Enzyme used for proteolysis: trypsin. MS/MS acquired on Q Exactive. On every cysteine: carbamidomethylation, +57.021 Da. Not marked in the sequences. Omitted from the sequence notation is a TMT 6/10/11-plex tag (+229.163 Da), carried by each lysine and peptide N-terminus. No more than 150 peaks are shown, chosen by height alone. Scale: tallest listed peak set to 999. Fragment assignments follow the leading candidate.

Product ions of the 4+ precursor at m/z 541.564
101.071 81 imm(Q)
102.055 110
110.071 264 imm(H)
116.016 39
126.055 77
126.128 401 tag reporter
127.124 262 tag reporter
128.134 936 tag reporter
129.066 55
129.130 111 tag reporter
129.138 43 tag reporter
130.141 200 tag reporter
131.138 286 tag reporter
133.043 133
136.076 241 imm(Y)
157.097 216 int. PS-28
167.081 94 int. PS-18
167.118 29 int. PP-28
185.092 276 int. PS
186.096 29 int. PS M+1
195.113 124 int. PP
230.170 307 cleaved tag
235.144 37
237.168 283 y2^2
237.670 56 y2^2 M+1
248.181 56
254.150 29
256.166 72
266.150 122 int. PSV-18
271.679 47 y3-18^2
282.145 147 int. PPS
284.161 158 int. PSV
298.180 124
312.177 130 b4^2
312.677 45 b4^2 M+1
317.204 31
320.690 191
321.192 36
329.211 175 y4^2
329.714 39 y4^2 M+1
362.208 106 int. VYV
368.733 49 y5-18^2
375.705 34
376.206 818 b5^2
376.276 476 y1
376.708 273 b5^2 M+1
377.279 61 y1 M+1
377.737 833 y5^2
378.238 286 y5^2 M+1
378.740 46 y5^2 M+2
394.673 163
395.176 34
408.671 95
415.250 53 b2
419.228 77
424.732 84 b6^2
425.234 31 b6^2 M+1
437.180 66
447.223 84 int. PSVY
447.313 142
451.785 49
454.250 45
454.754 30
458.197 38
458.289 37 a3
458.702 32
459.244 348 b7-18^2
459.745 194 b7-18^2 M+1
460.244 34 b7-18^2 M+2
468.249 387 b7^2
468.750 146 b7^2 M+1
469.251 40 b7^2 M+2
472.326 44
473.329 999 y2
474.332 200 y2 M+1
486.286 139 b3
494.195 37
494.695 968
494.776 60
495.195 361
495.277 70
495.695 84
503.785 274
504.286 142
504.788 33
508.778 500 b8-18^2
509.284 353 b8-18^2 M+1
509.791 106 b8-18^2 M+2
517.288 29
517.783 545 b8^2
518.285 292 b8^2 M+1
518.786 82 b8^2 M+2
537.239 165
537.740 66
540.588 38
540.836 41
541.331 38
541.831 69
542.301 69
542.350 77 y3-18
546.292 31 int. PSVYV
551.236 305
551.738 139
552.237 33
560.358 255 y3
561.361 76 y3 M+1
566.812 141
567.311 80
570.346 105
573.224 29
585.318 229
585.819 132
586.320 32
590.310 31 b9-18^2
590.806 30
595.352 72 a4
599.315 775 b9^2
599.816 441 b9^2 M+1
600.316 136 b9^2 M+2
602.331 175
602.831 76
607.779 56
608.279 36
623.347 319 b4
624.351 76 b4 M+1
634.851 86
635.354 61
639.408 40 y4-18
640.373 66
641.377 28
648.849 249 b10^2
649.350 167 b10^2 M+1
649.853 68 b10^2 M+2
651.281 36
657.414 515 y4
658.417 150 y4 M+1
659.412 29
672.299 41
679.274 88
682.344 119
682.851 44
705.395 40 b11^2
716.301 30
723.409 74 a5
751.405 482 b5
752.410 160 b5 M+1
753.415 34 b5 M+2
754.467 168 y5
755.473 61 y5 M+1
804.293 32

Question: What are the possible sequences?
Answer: GQAHQPSVYVLPPSPK (0.99)

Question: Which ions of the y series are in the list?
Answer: y1, y2, y3, y4 and y5.

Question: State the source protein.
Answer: Ig-like domain-containing protein (A0A8C0M3A1), residues 424 to 439; it is shared, with other genes numbering 3.

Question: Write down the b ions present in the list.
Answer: b2, b3, b4, b5, b6, b7, b8, b9, b10 and b11.